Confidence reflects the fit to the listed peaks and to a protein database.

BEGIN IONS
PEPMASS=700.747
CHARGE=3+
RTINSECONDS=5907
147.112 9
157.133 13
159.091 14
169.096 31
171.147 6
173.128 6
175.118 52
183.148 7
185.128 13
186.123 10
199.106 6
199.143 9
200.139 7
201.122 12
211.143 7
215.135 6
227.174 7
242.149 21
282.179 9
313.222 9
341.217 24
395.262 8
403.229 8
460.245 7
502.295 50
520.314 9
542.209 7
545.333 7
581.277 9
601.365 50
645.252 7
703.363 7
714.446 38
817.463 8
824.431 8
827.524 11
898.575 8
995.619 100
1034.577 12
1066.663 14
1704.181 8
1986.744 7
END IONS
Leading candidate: ALGVLGFYNVAPALLVVLDR (medium, 75%)
Measured neutral mass: 2099.219 Da
Fragment ions:
- a(2), 157.133
- AP internal, 169.096
- VV-CO internal, 171.147
- y(1), 175.118
- b(2), 185.128
- VV internal, 199.143
- LL internal, 227.174
- b(3), 242.149
- PAL internal, 282.179
- a(4), 313.222
- b(4), 341.217
- PALL internal, 395.262
- y(3), 403.229
- y(4), 502.295
- y(5), 601.365
- y(6), 714.446
- y(7), 827.524
- y(8), 898.575
- y(9), 995.619
- b(10), 1034.577
- y(10), 1066.663

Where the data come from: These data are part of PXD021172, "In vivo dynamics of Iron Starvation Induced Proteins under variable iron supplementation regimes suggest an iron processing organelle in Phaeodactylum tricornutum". The analysed material came from Phaeodactylum tricornutum. Sample details: material: cells. Digestion of the proteins employed trypsin. Data were collected on Q Exactive Plus.